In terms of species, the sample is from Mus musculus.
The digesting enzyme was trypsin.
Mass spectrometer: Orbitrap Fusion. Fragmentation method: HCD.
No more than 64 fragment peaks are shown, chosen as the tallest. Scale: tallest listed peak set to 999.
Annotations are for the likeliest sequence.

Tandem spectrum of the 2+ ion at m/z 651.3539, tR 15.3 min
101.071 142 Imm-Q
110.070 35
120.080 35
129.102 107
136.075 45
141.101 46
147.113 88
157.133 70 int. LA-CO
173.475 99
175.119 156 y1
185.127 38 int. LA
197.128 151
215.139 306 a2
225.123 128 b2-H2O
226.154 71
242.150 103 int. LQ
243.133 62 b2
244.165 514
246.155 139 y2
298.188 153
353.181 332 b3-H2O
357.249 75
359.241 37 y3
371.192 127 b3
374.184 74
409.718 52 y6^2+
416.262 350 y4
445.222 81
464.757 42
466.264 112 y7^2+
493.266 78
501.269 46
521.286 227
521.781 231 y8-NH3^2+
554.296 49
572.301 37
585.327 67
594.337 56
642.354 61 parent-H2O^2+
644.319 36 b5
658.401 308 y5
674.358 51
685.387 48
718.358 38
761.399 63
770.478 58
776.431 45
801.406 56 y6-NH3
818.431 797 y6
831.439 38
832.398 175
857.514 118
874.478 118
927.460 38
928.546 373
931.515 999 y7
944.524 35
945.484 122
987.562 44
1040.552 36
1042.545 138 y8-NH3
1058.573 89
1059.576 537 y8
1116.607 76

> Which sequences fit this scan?
ELQLC[Carbamidomethyl]K[GG]GLAR
Match confidence: very high

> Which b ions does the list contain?
b2, b3 and b5.

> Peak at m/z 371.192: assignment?
The ion b3 accounts for m/z 371.192: the first 3 residues (ELQ), charge 1+.

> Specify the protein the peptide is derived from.
Fatty acid synthase (Fasn, P19096), residues 1138 to 1147.

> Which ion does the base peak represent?
The peak at m/z 931.515 is assigned to y7, which represents the last 7 residues (LCKGLAR), charge 1+.